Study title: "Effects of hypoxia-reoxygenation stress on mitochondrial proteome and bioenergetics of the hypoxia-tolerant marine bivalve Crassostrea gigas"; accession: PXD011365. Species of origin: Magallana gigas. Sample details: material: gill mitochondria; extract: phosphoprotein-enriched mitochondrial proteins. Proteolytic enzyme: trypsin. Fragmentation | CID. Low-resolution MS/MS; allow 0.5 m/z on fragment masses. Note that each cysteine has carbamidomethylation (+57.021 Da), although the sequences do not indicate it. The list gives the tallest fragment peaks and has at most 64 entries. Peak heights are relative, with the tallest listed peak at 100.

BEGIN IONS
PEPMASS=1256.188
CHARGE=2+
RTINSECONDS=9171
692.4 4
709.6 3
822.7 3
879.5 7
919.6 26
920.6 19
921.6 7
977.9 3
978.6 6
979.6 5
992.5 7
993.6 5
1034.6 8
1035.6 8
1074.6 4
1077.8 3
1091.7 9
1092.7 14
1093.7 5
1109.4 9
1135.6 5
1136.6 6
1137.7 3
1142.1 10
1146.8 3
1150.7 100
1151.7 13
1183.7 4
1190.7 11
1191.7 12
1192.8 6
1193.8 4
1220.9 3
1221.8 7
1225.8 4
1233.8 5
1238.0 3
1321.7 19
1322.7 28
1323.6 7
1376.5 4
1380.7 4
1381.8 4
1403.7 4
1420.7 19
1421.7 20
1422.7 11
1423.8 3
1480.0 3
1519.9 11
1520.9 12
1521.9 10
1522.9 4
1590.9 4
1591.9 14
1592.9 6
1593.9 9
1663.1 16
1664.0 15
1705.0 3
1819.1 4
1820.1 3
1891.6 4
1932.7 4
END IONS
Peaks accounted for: 919.6 is y8; 1421.7 is y13 isotope; 1420.7 is y13; 920.6 is y8 isotope; 1321.7 is y12; 1092.7 is y21-H2O++; 1520.9 is y14 isotope; 1190.7 is b12; 1519.9 is y14; 1091.7 is b11; 1034.6 is y9; 992.5 is b10; 1135.6 is y10; 1233.8 is a13; 993.6 is b10 isotope; 1590.9 is y15; 1074.6 is b11-NH3; 1403.7 is y13-NH3
Candidate sequences:
1. IVPGDVLNLAVVADTDPSLALQYK 90%
Mods: none | Theoretical neutral mass: 2510.3632 Da | Backbone bonds with an ion: 7 of 23 | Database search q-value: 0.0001 | Observed mass: 2510.361 Da